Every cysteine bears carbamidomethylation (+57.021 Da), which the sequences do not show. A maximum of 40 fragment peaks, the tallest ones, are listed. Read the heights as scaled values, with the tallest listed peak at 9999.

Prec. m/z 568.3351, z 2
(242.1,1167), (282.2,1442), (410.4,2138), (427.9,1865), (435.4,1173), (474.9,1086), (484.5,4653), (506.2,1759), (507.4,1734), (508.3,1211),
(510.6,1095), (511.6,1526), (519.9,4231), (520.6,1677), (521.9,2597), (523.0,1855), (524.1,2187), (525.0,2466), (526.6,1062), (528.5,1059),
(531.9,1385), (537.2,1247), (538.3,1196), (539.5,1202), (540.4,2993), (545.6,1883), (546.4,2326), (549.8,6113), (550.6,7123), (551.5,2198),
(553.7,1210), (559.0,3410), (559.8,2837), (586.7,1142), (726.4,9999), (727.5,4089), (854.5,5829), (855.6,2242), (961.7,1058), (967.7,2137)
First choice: PALKYQFLR
ID confidence: 99%
Modified residues: none | Neutral mass: 1134.656 Da | Termini: one end was not made by the enzyme | Order not shown by the fragments: Y5-Q6, F7-L8
Assigned peaks: y3 (435.4), y5 (726.4), y6 (854.5), y6 2+ (427.9), y7 (967.7), y7 2+ (484.5), y8 2+ (519.9), b3 (282.2), b4 (410.4), b8 (961.7), y4-NH3 (546.4), precursor-H2O 2+ (559.0), y5 13C (727.5), y6 13C (855.6)

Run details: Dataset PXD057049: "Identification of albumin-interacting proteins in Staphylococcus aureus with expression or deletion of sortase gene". The sample analysed here came from Staphylococcus aureus. Sample conditions: genotype: wild type; treatment: albumin bait; extract: albumin pull-down. Enzyme used for proteolysis: trypsin. The peptide ions were fragmented by CID; the mass spectrometer was LTQ Orbitrap Elite. Fragment tolerance: 0.5 m/z.